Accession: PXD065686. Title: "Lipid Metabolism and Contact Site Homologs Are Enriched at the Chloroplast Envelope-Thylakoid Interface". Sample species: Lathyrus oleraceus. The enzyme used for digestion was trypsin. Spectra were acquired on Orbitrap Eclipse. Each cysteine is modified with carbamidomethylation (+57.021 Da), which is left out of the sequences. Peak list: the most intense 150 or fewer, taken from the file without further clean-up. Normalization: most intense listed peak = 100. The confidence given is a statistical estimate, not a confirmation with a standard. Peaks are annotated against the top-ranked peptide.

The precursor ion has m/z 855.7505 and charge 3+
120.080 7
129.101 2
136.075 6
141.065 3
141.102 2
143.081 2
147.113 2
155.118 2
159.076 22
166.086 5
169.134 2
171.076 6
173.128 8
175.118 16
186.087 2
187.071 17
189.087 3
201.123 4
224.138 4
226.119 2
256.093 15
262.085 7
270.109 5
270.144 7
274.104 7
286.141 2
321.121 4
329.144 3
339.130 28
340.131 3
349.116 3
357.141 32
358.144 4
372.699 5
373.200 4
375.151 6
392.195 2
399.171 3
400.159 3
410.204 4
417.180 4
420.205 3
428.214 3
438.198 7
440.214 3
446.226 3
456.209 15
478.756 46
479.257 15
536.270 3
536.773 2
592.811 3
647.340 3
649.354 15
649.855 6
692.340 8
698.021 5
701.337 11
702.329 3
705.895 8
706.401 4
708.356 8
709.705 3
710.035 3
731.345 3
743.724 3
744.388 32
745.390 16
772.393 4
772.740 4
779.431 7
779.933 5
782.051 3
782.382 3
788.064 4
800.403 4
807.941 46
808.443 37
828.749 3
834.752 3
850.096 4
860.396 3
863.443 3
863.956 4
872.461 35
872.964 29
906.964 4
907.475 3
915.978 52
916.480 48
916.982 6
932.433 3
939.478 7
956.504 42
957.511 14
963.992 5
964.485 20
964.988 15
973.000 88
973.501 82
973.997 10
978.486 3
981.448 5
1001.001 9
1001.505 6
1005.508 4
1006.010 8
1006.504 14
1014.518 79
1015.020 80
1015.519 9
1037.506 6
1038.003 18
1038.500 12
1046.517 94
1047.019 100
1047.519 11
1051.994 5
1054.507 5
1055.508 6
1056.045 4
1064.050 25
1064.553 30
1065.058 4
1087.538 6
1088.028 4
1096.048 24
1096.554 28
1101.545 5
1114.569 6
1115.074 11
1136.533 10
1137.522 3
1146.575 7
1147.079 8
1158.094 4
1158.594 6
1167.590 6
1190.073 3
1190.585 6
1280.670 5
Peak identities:
175.12  y1 +R
701.34  y5
956.50  y7 +VR
478.76  y7 2+
536.27  y8 2+ +D
592.81  y9 2+ +L
649.35  y10 2+ +L
705.90  y11 2+ +I
779.43  y12 2+ +F
807.94  y13 2+ +G
872.46  y14 2+ +E
915.98  y15 2+ +S
973.00  y16 2+ +N
1046.52  y17 2+ +M(+15.99)
1096.05  y18 2+ +V
1146.58  y19 2+ +T
187.07  b2 +DA
274.10  b3 +S
375.15  b4 +T
939.48  y7-NH3
1054.51  y8-NH3
1167.59  y9-NH3
1280.67  y10-NH3
863.96  y14-NH3 2+
963.99  y16-H2O 2+
964.49  y16-NH3 2+
1014.52  y17-CH4SO 2+
1037.51  y17-H2O 2+
1038.00  y17-NH3 2+
1064.05  y18-CH4SO 2+
1087.54  y18-NH3 2+
1114.57  y19-CH4SO 2+
256.09  b3-H2O
357.14  b4-H2O
456.21  b5-H2O
159.08  a2
171.08  internal-ST-H2O
173.13  internal-TV-CO
189.09  internal-ST
201.12  internal-TV
262.09  internal-M(+15.99)N
349.12  internal-M(+15.99)NS
120.08  F immonium
358.14  b4-H2O iso1
479.26  y7 2+ iso1
536.77  y8 2+ iso1
649.86  y10 2+ iso1
706.40  y11 2+ iso1
779.93  y12 2+ iso1
808.44  y13 2+ iso1
872.96  y14 2+ iso1
916.48  y15 2+ iso1
916.98  y15 2+ iso2
957.51  y7 iso1
964.99  y16-NH3 2+ iso1
973.50  y16 2+ iso1
974.00  y16 2+ iso2
1015.02  y17-CH4SO 2+ iso1
1015.52  y17-CH4SO 2+ iso2
1038.50  y17-NH3 2+ iso1
1047.02  y17 2+ iso1
1047.52  y17 2+ iso2
1064.55  y18-CH4SO 2+ iso1
1065.06  y18-CH4SO 2+ iso2
1096.55  y18 2+ iso1
1115.07  y19-CH4SO 2+ iso1
1147.08  y19 2+ iso1
Possible peptides:
- DASTVM(+15.99)NSEGFILLDVRPNWER (0.99)
Calculated mass: 2564.2329 Da; Precursor mass error: -1.3 ppm; Share of listed intensity explained: 79%; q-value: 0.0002; Source protein: Rhodanese-like domain-containing protein 10 (KIW84_076704, A0A9D4VZX6); Species: Pisum sativum; Measured neutral mass: 2564.230 Da; Order not fixed by the main ion series: D1-A2, V16-R17, P18-E21